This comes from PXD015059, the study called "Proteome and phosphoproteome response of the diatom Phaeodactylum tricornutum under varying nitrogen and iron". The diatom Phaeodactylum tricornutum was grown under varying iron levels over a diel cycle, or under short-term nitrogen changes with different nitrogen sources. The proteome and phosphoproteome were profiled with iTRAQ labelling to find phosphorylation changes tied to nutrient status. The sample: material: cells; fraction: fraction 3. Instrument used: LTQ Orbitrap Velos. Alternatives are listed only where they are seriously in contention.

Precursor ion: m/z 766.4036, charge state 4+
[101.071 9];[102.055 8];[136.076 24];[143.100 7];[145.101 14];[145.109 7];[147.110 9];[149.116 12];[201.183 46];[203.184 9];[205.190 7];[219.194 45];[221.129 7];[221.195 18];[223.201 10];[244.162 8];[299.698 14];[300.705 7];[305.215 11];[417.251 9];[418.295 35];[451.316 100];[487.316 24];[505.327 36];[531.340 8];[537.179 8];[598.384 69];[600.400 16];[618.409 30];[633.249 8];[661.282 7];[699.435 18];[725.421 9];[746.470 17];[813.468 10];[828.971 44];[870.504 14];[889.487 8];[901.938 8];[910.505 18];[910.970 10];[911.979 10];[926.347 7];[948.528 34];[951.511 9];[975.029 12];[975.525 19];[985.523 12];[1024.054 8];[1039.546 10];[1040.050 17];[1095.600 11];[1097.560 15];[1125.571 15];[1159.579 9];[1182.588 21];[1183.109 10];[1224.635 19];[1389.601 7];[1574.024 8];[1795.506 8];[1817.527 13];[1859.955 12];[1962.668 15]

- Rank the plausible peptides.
  (+304.21)-LSLQSDFEK(+304.21)YEEDGNTFK(+304.21) [confident, 99%]

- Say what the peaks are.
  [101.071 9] immonium Q;[102.055 8] immonium E;[136.076 24] immonium Y;[143.100 7] ?;[145.101 14] ?;[145.109 7] ?;[147.110 9] ?;[149.116 12] ?;[201.183 46] ?;[203.184 9] ?;[205.190 7] ?;[219.194 45] ?;[221.129 7] ?;[221.195 18] ?;[223.201 10] ?;[244.162 8] ?;[299.698 14] y2++;[300.705 7] ?;[305.215 11] tag ion;[417.251 9] ?;[418.295 35] b1+;[451.316 100] y1+;[487.316 24] b2-H2O+;[505.327 36] b2+;[531.340 8] ?;[537.179 8] int YEED;[598.384 69] y2+;[600.400 16] b3-H2O+;[618.409 30] b3+;[633.249 8] ?;[661.282 7] ?;[699.435 18] y3+;[725.421 9] int EK(+304.21)Y;[746.470 17] b4+;[813.468 10] y4+;[828.971 44] b9++;[870.504 14] y5+;[889.487 8] ?;[901.938 8] ?;[910.505 18] b10++;[910.970 10] y10-H2O++;[911.979 10] ?;[926.347 7] ?;[948.528 34] b6+;[951.511 9] ?;[975.029 12] b11++;[975.525 19] b11++ isotope;[985.523 12] y6+;[1024.054 8] ?;[1039.546 10] b12++;[1040.050 17] b12++ isotope;[1095.600 11] b7+;[1097.560 15] ?;[1125.571 15] b14++;[1159.579 9] ?;[1182.588 21] b15++;[1183.109 10] b15++ isotope;[1224.635 19] b8+;[1389.601 7] ?;[1574.024 8] ?;[1795.506 8] ?;[1817.527 13] ?;[1859.955 12] ?;[1962.668 15] ?

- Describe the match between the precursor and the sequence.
  Referenced to the computed m/z of 766.4076, the error is -5.2 ppm.

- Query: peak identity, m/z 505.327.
  The peak at m/z 505.327 is b2+: the first 2 residues (LS), charge 1+.

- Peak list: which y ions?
  y1, y2, y3, y4, y5 and y6.

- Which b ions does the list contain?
  b1, b2, b3, b4, b6, b7, b8, b9, b10, b11, b12, b14 and b15.